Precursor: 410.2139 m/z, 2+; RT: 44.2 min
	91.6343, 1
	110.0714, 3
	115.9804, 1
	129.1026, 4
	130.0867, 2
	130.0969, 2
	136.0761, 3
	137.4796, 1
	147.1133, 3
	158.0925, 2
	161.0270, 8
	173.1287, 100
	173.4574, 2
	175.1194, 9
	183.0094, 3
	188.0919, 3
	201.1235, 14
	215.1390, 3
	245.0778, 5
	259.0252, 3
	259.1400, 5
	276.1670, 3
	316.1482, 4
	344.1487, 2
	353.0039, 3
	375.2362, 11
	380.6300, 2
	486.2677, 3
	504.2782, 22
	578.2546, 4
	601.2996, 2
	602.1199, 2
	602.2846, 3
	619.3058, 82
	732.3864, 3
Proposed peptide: SLDEVTR
Assignment confidence: 0.99
Not ruled out: nothing close
Modified residues: none
Theoretical neutral mass: 818.4134 Da
Precursor mass error: -0.2 ppm
Matched intensity: 84%
Source protein: Phospholipid scramblase 2 (Plscr2, Q9DCW2)
Measured neutral mass: 818.413 Da
Peak identities:
	91.6343, 1 <none>
	110.0714, 3 <none>
	115.9804, 1 <none>
	129.1026, 4 <none>
	130.0867, 2 <none>
	130.0969, 2 <none>
	136.0761, 3 <none>
	137.4796, 1 <none>
	147.1133, 3 <none>
	158.0925, 2 <y1-NH3>
	161.0270, 8 <none>
	173.1287, 100 <a2>
	173.4574, 2 <none>
	175.1194, 9 <y1>
	183.0094, 3 <none>
	188.0919, 3 <none>
	201.1235, 14 <b2>
	215.1390, 3 <none>
	245.0778, 5 <int DE>
	259.0252, 3 <none>
	259.1400, 5 <y2-NH3>
	276.1670, 3 <y2>
	316.1482, 4 <b3>
	344.1487, 2 <int DEV>
	353.0039, 3 <none>
	375.2362, 11 <y3>
	380.6300, 2 <none>
	486.2677, 3 <y4-H2O>
	504.2782, 22 <y4>
	578.2546, 4 <none>
	601.2996, 2 <y5-H2O>
	602.1199, 2 <none>
	602.2846, 3 <y5-NH3>
	619.3058, 82 <y5>
	732.3864, 3 <y6>

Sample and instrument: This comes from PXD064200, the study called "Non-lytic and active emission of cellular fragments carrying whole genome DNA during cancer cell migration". The biological material was derived from Mus musculus. Proteolysis was carried out with trypsin. The mass spectrometer used for acquisition was Orbitrap Fusion.